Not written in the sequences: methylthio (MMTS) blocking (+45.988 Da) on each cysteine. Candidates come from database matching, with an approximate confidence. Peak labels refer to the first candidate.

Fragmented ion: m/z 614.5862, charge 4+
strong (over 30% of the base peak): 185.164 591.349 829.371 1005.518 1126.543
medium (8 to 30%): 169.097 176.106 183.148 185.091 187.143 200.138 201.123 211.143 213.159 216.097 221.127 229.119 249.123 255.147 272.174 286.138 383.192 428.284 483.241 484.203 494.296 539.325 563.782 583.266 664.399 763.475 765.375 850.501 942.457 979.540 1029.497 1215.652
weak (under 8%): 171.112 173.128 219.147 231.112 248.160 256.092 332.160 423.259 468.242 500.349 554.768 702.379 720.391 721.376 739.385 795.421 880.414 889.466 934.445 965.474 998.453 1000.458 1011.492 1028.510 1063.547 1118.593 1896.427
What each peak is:
423.259 → y3
494.296 → y4
591.349 → y5
720.391 → y6
1005.518 → y9
1118.593 → y10
1215.652 → y11
213.159 → b2
702.379 → y6-H2O
468.242 → b5-NH3
185.164 → a2
286.138 → internal LGD
332.160 → internal PAY
383.192 → internal PLGD
Possible peptides: {"LVNTGFEHTKLPLGDIEPAYLK": "strong, 90%"}
Modifications: none
Formula: C114H179N27O33
Calculated mass: 2454.3159 Da
Matched intensity: 34%
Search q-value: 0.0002
Protein match: Biotin--protein ligase (BPL1, P48445)
Organism: Saccharomyces cerevisiae
Observed mass: 2454.316 Da

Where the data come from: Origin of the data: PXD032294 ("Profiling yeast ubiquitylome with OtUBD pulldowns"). The sample material stems from Saccharomyces cerevisiae. Recorded for this sample: material: whole cell lysate, affinity pulldown eluate; medium: YPD; time: mid-exponential phase. Proteolytic enzyme: trypsin. MS instrument: Q Exactive.